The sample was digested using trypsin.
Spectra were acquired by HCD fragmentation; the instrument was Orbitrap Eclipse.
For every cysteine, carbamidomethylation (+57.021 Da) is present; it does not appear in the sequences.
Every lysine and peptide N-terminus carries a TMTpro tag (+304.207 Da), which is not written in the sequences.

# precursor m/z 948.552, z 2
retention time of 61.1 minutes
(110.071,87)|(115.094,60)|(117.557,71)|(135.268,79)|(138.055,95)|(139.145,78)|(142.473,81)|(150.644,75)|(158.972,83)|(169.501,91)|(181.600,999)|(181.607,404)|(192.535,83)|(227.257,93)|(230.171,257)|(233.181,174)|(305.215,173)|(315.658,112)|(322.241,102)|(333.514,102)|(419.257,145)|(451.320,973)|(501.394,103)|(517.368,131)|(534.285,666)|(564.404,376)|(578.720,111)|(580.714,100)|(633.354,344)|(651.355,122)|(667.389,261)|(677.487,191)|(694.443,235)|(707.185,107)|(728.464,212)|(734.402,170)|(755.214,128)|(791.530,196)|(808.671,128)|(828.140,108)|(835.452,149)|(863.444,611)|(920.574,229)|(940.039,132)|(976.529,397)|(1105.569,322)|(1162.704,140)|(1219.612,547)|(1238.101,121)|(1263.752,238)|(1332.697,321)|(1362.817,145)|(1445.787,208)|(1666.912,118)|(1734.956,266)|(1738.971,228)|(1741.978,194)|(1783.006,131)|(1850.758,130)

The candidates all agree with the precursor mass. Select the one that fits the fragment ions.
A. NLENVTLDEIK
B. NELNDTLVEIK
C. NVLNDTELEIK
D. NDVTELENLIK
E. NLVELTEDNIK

Pick D, NDVTELENLIK.

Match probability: 99%
Fragment annotation:
451.320  y1
564.404  y2
677.487  y3
791.530  y4
920.574  y5
1162.704  y7
1263.752  y8
1362.817  y9
419.257  b1
534.285  b2
633.354  b3
734.402  b4
863.444  b5
976.529  b6
1105.569  b7
1219.612  b8
1332.697  b9
1445.787  b10
835.452  a5
940.039  prec-17^2+
305.215  whole tag